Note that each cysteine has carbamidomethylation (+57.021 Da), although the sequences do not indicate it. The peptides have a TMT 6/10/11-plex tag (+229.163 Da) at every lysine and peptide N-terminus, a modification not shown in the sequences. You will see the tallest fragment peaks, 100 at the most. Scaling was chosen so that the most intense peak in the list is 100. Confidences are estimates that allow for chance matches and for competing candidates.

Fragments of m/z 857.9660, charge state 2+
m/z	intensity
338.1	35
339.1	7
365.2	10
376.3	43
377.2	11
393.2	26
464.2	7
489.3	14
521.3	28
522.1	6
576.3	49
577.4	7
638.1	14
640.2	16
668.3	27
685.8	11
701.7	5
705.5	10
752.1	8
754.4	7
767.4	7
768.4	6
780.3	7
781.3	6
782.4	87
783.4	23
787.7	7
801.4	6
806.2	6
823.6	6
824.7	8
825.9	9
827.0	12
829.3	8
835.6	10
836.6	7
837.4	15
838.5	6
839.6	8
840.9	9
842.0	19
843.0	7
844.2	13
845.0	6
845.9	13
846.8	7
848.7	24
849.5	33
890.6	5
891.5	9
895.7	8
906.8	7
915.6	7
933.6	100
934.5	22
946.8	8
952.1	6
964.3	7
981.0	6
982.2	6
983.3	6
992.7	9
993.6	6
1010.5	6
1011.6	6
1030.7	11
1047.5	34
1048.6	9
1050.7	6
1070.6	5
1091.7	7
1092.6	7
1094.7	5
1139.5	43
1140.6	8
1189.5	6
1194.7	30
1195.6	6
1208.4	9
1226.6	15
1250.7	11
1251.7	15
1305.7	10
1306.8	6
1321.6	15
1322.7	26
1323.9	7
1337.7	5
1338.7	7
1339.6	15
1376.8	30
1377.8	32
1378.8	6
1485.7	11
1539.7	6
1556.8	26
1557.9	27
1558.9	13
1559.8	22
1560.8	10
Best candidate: YQFNPMESIK, 99%
Chemical formula: C73[13C]8H125N15[15N]2O21S | Intensity explained: 49% | Protein's organism: Homo sapiens | Neutral mass: 1713.917 Da | Order not shown by the fragments: P5-M6
Fragment assignments: 376.3 y1, 489.3 y2, 576.3 y3, 705.5 y4, 933.6 y6, 1047.5 y7, 1194.7 y8, 1322.7 y9, 393.2 b1, 521.3 b2, 668.3 b3, 782.4 b4, 1010.5 b6, 1139.5 b7, 1226.6 b8, 1339.6 b9, 915.6 y6-H2O, 1305.7 y9-NH3, 1321.6 b9-H2O, 365.2 a1, 754.4 a4, 377.2 y1 isotope, 522.1 b2 isotope, 577.4 y3 isotope, 783.4 b4 isotope, 934.5 y6 isotope, 1048.6 y7 isotope, 1140.6 b7 isotope, 1195.6 y8 isotope, 1306.8 y9-NH3 isotope, 1323.9 y9 isotope

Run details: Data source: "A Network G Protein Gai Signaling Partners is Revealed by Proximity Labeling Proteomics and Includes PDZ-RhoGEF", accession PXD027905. Sample origin: Homo sapiens. The digest was prepared with trypsin. Fragmentation was carried out by CID, with Orbitrap Fusion as the instrument. Low-resolution MS/MS; allow 0.5 m/z on fragment masses.